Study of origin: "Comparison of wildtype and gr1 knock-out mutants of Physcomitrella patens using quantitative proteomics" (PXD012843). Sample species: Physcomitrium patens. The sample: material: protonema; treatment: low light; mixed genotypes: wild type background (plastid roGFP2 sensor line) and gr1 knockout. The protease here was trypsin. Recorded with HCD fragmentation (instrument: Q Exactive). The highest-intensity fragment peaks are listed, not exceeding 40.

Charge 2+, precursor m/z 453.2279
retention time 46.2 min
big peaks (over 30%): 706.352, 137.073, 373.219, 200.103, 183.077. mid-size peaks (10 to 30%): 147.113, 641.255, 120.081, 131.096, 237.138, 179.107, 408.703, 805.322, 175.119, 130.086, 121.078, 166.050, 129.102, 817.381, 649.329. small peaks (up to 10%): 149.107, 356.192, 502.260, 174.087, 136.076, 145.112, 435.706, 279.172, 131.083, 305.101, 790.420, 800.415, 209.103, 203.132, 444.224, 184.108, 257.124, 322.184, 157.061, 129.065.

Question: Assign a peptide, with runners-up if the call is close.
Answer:
1. AQGFEPTR - 99%

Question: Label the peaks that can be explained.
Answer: 120.081 -> Imm-F, 175.119 -> y1, 183.077 -> b2-NH3, 200.103 -> b2, 257.124 -> b3, 356.192 -> y3-NH3, 373.219 -> y3, 408.703 -> y7-H2O²⁺, 444.224 -> p-H2O²⁺, 502.260 -> y4, 649.329 -> y5, 706.352 -> y6, 817.381 -> y7-NH3

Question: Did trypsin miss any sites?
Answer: Missed cleavages: none.

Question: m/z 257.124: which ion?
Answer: The ion b3 accounts for m/z 257.124: the first 3 residues (AQG), charge 1+.